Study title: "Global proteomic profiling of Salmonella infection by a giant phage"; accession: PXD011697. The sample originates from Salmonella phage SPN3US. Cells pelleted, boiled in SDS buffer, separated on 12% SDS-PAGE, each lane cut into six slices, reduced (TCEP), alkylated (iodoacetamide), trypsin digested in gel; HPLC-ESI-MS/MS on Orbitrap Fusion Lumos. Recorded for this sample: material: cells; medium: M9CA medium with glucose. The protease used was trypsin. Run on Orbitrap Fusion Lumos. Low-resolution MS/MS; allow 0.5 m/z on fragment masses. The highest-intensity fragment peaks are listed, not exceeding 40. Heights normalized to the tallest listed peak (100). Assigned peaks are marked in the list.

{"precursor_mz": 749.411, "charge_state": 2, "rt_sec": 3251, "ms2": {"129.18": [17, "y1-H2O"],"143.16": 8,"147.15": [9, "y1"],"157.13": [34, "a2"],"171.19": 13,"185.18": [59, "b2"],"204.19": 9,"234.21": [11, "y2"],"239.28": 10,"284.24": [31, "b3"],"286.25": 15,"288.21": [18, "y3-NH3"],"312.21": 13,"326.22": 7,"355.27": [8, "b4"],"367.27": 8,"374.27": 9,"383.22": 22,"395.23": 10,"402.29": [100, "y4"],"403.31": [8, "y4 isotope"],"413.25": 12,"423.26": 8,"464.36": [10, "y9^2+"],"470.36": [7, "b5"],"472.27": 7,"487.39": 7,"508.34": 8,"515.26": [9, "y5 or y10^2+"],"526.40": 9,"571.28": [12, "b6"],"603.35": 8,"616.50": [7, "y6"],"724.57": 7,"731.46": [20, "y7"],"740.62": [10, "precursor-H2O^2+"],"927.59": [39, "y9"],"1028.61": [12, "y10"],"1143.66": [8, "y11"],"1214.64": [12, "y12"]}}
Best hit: ALVADTPVDTIPASK (99%)
Chemical formula: C66H112N16O23
Calculated mass: 1496.8086 Da
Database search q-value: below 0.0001
Protein's organism: Salmonella phage
Observed mass: 1496.807 Da
Residues whose order the peaks leave open: A1-L2, P7-V8, T10-I11, P12-A13